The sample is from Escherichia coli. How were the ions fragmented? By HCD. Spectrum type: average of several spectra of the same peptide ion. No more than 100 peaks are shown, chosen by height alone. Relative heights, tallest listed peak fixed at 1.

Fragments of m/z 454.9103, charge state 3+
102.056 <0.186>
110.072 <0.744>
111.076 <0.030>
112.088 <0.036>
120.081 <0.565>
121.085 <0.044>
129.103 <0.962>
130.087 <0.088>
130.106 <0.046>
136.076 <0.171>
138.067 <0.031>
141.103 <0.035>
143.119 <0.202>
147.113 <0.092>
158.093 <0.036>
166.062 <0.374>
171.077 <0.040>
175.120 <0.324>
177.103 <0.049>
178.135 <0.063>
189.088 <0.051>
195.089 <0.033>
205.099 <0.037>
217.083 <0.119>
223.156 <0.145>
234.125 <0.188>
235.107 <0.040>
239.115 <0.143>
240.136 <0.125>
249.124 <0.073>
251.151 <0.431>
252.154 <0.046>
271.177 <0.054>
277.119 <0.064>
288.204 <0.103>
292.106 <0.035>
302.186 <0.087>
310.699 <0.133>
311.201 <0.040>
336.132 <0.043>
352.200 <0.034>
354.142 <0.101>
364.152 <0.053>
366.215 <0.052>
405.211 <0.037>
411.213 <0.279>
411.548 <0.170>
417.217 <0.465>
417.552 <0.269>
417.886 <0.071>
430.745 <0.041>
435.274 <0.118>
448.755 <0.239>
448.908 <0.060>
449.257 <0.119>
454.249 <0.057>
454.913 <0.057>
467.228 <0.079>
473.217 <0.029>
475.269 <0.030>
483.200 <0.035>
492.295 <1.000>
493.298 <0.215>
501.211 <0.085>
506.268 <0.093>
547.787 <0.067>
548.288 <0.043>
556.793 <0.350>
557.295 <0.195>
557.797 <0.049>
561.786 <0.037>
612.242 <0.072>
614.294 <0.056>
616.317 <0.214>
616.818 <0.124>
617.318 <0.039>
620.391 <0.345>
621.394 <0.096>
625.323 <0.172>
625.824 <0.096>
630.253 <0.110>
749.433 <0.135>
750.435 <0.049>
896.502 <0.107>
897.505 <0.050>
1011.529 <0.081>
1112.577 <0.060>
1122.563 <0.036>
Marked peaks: y1 +R = 175.120 | y2 +I = 288.204 | y3 +F = 435.274 | y4 +G = 492.295 | y5 +K = 620.391 | y5^2+ = 310.699 | y6 +E = 749.433 | y7 +F = 896.502 | y7^2+ = 448.755 | y8 +D = 1011.529 | y8^2+ = 506.268 | y9 +T = 1112.577 | y9^2+ = 556.793 | y10^2+ +H = 625.323 | y10^3+ = 417.217 | b2 +IH = 251.151 | b3 +T = 352.200 | b4 +D = 467.228 | b5 +F = 614.294 | y1-17 = 158.093 | y2-17 = 271.177 | y4-17 = 475.269 | y5-17^2+ = 302.186 | y6-18^2+ = 366.215 | y9-18^2+ = 547.787 | y10-18^2+ = 616.317 | a2 = 223.156 | p-18^3+ = 448.908 | p^3+ = 454.913 | GF-28 internal = 177.103 | TD-28 internal = 189.088 | GF internal = 205.099 | TD internal = 217.083 | HT internal = 239.115 | FE-28 internal = 249.124 | FE internal = 277.119 | HTD-18 internal = 336.132 | HTD internal = 354.142 | TDF internal = 364.152 | FEK internal = 405.211 | HTDF internal = 501.211 | E immonium = 102.056 | H immonium = 110.072 | R-17 immonium = 112.088 | F immonium = 120.081 | H immonium iso1 = 111.076 | F immonium iso1 = 121.085 | b2 iso1 = 252.154 | y5^2+ iso1 = 311.201 | y10^3+ iso1 = 417.552 | y10^3+ iso2 = 417.886 | y7^2+ iso1 = 449.257 | y4 iso1 = 493.298 | y9-18^2+ iso1 = 548.288 | y9^2+ iso1 = 557.295 | y9^2+ iso2 = 557.797 | y10-18^2+ iso1 = 616.818 | y10-18^2+ iso2 = 617.318 | y5 iso1 = 621.394 | y10^2+ iso1 = 625.824 | y6 iso1 = 750.435 | y7 iso1 = 897.505
Likeliest peptide: IHTDFEKGFIR, confident, 99%
PTMs: none; Formula: C63H95N17O17; Monoisotopic mass: 1361.7092 Da; Intensity explained: 73%; Bond coverage: 10 of 10; Source protein: Ribosome-binding ATPase YchF (ychF, P0ABU2); Protein's organism: Escherichia coli; Residues whose order the peaks leave open: none